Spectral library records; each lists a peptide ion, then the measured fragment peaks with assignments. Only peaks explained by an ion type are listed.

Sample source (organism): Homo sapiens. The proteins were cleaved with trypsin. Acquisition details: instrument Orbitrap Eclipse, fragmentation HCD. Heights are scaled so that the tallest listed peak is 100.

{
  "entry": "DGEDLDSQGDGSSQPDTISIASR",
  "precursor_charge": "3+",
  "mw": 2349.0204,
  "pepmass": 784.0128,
  "masses": [145.060,173.055,175.118,185.091,187.070,201.122,213.086,216.097,229.118,245.076,262.150,284.087,296.123,302.097,314.133,316.160,333.187,344.144,399.113,417.124,446.271,480.260,502.213,530.208,533.302,535.284,645.234,646.386,747.434,862.461,941.502,959.512,1070.548],
  "heights": [8,12,13,8,7,11,17,12,6,6,8,13,12,21,17,6,15,6,9,24,13,5,6,7,49,5,7,19,45,26,9,100,7],
  "ann": ["a2","b2","y1","internal PD-CO","internal GE","internal IS","internal PD","internal SQ","internal DL","internal ED","y2","b3-H2O","internal PDT-H2O","b3","internal PDT","y3-NH3","y3","internal DLD","b4-H2O","b4","y4","y9^2","a5","b5","y5","y10-H2O^2","b6","y6","y7","y8","y9-H2O","y9","y10-NH3"]
}
Conf.: almost certain